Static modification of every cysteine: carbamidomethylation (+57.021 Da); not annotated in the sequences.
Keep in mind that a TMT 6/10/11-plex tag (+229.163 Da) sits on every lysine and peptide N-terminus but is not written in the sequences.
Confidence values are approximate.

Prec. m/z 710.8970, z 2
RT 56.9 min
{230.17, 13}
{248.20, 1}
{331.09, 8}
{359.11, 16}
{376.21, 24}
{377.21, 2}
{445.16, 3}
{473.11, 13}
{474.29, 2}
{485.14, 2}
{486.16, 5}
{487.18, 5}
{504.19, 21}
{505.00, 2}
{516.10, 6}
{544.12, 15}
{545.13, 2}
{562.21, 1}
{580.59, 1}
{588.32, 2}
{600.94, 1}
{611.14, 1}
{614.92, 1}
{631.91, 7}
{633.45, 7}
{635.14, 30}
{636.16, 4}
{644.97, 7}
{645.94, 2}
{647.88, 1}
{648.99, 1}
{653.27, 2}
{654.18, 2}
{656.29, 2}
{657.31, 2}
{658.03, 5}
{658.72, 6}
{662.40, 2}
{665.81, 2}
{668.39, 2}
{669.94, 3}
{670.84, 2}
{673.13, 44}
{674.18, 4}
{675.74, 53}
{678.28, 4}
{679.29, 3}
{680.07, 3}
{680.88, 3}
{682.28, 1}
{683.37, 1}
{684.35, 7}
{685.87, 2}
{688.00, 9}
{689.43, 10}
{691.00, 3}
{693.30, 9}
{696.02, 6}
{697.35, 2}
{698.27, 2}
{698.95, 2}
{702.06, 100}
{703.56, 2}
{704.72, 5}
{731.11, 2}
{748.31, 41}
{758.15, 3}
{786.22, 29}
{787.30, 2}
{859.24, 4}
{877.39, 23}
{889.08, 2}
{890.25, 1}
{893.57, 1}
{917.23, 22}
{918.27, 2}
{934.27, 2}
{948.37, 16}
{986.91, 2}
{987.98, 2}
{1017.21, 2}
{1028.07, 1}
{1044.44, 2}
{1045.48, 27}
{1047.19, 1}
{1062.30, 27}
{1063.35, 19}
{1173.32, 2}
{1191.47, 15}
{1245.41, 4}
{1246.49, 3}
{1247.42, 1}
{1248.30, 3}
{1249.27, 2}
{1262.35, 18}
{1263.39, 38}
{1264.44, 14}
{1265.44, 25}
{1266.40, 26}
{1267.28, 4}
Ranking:
* ENAELMQK	99%
Mods: only the fixed ones
Molecular formula: C55[13C]8H107N13[15N]2O19S
Matched intensity: 57%
Bonds covered: 7 of 7
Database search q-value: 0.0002
Protein match: Transport and Golgi organization protein 1 homolog (Mia3, Q8BI84)
Protein positions: 1253-1260
Protein's organism: Mus musculus
Observed mass: 1419.779 Da
Residues the ladder does not order: none
Identified fragments: 331.09 (a1), 359.11 (b1), 376.21 (y1), 377.21 (y1 isotope), 445.16 (a2), 473.11 (b2), 474.29 (b2 isotope), 486.16 (y2-H2O), 504.19 (y2), 505.00 (y2 isotope), 516.10 (a3), 544.12 (b3), 545.13 (b3 isotope), 635.14 (y3), 636.16 (y3 isotope), 656.29 (b4-NH3), 673.13 (b4), 674.18 (b4 isotope), 702.06 (precursor-H2O^2), 748.31 (y4), 786.22 (b5), 787.30 (b5 isotope), 877.39 (y5), 917.23 (b6), 918.27 (b6 isotope), 948.37 (y6), 1044.44 (y7-H2O), 1045.48 (b7 or y7-NH3), 1062.30 (y7), 1063.35 (y7 isotope)

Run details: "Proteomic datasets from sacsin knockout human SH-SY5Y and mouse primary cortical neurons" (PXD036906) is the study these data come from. The sample derives from Mus musculus. Proteolysis was carried out with trypsin. These are CID spectra. MS2 resolution: low (0.5 m/z tolerance).